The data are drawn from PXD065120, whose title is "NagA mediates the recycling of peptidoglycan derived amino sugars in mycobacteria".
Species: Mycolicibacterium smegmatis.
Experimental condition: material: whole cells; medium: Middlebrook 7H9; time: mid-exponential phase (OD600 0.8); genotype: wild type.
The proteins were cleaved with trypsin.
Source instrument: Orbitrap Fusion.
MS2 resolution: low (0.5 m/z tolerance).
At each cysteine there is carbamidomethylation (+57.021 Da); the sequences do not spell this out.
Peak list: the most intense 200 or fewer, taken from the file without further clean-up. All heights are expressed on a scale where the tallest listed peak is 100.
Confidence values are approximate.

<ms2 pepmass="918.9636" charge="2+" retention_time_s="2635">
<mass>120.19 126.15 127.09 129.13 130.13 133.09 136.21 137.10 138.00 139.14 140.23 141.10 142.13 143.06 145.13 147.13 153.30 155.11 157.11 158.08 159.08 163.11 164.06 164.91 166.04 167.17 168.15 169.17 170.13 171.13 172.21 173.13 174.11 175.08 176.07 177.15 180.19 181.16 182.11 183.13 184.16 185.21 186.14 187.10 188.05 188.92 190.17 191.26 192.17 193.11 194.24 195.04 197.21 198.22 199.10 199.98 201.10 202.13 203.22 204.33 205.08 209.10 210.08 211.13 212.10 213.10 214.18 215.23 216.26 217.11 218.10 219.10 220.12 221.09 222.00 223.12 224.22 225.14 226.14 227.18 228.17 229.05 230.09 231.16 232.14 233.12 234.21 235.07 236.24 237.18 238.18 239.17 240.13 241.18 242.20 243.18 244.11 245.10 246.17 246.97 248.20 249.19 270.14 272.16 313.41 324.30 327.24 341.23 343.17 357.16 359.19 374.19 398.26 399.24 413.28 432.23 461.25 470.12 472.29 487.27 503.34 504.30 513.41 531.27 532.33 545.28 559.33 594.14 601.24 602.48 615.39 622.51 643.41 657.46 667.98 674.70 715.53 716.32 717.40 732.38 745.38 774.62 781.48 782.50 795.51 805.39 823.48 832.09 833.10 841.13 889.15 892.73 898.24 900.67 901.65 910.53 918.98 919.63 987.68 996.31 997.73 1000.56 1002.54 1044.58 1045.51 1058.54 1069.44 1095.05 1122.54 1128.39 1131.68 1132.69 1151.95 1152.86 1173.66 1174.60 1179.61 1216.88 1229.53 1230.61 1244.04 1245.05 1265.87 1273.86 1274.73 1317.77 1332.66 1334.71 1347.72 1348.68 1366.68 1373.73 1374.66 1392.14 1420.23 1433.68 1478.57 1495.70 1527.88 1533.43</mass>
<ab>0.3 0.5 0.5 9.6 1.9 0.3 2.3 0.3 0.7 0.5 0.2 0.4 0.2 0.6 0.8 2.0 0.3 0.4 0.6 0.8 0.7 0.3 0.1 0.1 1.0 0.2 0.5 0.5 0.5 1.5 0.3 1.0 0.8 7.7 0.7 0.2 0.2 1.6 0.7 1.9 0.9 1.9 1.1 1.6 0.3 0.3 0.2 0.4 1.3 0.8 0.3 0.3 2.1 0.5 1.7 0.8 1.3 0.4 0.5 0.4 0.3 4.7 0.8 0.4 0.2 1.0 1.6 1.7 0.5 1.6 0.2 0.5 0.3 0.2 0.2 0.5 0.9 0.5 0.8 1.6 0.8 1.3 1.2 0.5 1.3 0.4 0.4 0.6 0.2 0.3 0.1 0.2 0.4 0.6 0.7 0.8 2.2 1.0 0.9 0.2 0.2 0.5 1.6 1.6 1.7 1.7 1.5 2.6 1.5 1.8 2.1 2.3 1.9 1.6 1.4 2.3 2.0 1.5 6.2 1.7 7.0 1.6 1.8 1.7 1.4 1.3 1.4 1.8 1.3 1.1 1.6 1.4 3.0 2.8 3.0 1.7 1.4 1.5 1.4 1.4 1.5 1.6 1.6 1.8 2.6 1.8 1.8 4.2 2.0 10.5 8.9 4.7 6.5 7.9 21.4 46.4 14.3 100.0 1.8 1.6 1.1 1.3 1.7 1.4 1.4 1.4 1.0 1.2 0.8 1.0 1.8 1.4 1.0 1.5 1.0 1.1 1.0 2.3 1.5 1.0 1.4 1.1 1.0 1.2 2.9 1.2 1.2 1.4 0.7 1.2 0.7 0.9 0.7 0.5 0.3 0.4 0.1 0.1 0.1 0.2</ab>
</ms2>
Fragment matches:
175.08	y1 +R
503.34	y5
781.48	y7 +YD
244.11	b2 +SR
357.16	b3 +L
472.29	b4 +D
900.67	b8
1334.71	b11 +RYD
832.09	b15^2+
1348.68	y12-NH3
227.18	b2-NH3
136.21	immonium Y
504.30	y5 isotope
Candidate peptides:
#1 SRLDEIADRYDGVTAR (firm)
Formula: C76H125N25O28
Calculated monoisotopic mass: 1835.9126 Da
Precursor error: +0.0 ppm
From protein: Diaminobutyrate--2-oxoglutarate transaminase (ectB, A0QZ52)
Residues: 344-359
Species: Mycolicibacterium smegmatis
Observed mass: 1835.913 Da